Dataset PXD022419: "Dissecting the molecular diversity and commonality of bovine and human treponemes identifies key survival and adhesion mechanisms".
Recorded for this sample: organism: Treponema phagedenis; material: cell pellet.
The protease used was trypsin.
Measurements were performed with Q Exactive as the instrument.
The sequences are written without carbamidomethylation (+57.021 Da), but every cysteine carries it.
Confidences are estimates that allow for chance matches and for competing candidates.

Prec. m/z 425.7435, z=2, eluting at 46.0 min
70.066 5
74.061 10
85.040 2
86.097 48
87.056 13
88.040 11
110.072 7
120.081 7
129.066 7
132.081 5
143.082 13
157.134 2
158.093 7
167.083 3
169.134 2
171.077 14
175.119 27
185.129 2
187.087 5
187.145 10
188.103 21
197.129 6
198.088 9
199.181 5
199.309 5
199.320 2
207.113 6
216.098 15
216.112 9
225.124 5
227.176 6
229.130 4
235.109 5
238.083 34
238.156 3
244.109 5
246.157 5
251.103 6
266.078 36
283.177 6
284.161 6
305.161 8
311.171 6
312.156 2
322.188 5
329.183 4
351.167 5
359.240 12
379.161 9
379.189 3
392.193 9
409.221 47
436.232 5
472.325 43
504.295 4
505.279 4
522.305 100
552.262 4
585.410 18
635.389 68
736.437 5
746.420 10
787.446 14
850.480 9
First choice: NTLLSFR
Reliability: 65%
Next best: NTLISFR (30%)
Measured neutral mass: 849.472 Da
Fragment ions (best match): 74.061: imm. T; 86.097: imm. L/I; 87.056: a1; 120.081: imm. F; 158.093: y1-NH3; 175.119: y1; 188.103: a2; 198.088: b2-H2O; 199.181: int. LL-CO; 207.113: int. SF-CO; 216.098: b2; 227.176: int. LL; 235.109: int. SF; 305.161: y2-NH3; 311.171: b3-H2O; 312.156: b3-NH3; 322.188: y2; 329.183: b3; 392.193: y3-NH3; 409.221: y3; 504.295: y4-H2O; 505.279: y4-NH3; 522.305: y4; 635.389: y5; 736.437: y6; 850.480: parent